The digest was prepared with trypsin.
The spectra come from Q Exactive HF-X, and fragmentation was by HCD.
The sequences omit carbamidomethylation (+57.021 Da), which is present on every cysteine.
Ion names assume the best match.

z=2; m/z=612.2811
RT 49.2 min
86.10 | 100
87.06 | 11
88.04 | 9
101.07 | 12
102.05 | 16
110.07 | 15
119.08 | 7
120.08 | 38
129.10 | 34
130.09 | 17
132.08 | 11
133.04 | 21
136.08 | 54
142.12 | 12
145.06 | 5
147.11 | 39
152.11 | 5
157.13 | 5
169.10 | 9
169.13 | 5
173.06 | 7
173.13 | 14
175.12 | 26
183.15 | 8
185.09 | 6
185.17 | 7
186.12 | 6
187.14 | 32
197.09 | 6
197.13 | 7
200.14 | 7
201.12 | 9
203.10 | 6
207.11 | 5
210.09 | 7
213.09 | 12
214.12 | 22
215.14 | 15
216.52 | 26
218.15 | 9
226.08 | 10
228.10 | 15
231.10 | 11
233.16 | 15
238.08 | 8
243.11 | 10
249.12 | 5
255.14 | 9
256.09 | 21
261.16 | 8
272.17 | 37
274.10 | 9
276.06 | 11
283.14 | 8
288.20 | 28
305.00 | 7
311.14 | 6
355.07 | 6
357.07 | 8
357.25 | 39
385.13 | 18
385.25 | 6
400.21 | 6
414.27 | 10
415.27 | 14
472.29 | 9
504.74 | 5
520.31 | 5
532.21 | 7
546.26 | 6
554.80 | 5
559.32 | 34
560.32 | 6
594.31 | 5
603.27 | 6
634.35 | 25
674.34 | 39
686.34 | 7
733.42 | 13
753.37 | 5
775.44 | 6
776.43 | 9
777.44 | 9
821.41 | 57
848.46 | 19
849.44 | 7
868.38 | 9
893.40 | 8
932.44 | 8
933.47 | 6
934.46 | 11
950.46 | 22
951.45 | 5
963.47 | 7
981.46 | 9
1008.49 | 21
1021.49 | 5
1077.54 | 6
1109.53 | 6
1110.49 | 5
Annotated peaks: 175.12 -> y1, 272.17 -> y2, 385.25 -> y3, 472.29 -> y4, 559.32 -> y5, 674.34 -> y6, 821.41 -> y7, 950.46 -> y8, 173.06 -> b2, 274.10 -> b3, 255.14 -> y2-NH3, 932.44 -> y8-H2O, 546.26 -> y10-NH3 2+, 256.09 -> b3-H2O, 385.13 -> b4-H2O, 532.21 -> b5-H2O, 88.04 -> a1, 145.06 -> a2, 603.27 -> prec-H2O 2+, 86.10 -> L/I immonium, 102.05 -> E immonium, 120.08 -> F immonium
Call: DGTEFDSSIPR (almost certain, 99%)
Calculated mass: 1222.5466 Da; Precursor mass error: +0.9 ppm; Intensity explained: 35%; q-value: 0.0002; Order not fixed by the main ion series: D1-G2